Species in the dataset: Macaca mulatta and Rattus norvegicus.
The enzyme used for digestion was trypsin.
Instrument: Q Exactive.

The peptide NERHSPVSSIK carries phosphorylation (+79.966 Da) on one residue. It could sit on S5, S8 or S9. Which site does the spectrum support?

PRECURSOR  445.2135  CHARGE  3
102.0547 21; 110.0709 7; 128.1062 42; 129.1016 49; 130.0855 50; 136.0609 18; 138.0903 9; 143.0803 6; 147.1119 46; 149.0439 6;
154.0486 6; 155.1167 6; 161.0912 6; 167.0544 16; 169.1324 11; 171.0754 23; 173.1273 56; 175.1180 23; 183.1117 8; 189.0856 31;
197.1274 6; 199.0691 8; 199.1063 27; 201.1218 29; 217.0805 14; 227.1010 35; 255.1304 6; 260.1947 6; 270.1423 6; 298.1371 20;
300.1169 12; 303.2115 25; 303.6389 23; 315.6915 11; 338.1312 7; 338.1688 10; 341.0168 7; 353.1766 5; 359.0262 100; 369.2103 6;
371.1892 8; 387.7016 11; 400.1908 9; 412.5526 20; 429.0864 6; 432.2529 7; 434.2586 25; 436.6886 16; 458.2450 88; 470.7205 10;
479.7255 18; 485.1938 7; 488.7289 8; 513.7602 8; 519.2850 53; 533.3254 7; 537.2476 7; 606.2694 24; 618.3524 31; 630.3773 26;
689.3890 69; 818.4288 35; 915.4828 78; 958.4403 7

Site: S5. Peptide: NERHS(+79.97)PVSSIK. On the basis of y6^2 at 315.6915, y4 at 434.2586 and y6 at 630.3773, the site that fits is S5, not S8. There is a fit between y6^2 at 315.6915, y4 at 434.2586 and y6 at 630.3773 and S5, and none between y6^2 at 315.6915, y4 at 434.2586 and y6 at 630.3773 and S9.

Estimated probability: 99%
Ions assigned: 147.1119: y1, 260.1947: y2, 434.2586: y4, 533.3254: y5, 630.3773: y6, 315.6915: y6^2, 400.1908: b3, 537.2476: b4, 129.1016: y1-H2O, 130.0855: y1-NH3, 606.2694: b5-H3PO4, 303.6389: b5-H3PO4^2, 485.1938: b8-H2O^2, 488.7289: b9-H3PO4^2, 412.5526: parent-H3PO4^3, 102.0547: E immonium, 110.0709: H immonium
Looks chimeric with: VTSEPEAVSEKR/3 at m/z 444.56, with 175.1180: y1, 201.1218: b2, 303.2115: y2, 432.2529: y3, 519.2850: y4, 618.3524: y5, 689.3890: y6, 818.4288: y7, 915.4828: y8